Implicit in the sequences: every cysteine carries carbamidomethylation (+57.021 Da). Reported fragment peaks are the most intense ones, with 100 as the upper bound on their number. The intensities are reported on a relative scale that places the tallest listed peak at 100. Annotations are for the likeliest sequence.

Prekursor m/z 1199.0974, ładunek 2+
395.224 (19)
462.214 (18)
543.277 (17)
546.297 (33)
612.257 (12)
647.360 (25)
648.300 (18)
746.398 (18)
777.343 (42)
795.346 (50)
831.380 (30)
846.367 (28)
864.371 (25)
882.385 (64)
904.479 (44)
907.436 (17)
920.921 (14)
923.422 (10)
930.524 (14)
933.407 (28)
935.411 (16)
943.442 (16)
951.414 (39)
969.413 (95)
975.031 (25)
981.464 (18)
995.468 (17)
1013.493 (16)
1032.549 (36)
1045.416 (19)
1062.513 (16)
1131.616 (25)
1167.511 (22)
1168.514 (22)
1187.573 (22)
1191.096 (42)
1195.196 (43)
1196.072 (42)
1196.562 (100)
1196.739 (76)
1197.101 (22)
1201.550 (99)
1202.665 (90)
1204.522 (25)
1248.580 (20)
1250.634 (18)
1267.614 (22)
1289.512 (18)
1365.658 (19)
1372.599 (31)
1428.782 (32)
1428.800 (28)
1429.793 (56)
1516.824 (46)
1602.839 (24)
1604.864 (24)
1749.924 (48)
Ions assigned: y5 546.297, y6 647.360, y9 904.479, y10 1032.549, y11 1131.616, y14 1428.782, y16 1602.839, y17 1749.924, b8 795.346, b9 882.385, b10 969.413, b12 1167.511, b14 1365.658, b8-H2O 777.343, b9-H2O 864.371, b10-H2O 951.414, b13-H2O 1248.580, b12+i 1168.514, y14+i 1429.793
Sequence: SAASETTFSSPTVVQGSLTSGNLR (prob. 0.90)
Modifications: none
Monoisotopic mass: 2396.1819 Da
Bonds covered: 10 of 23
Measured neutral mass: 2396.180 Da
Cleavage: one end was not made by the enzyme
Residues whose order the peaks leave open: S1-T7, P11-T12, G16-L18, S20-R24

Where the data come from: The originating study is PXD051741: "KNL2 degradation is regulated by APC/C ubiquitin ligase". Taxonomy: Arabidopsis thaliana. Experimental condition: extract: IgG bead affinity purification, in-gel tryptic digest. The digestion used trypsin. Mass spectrometer used: maXis.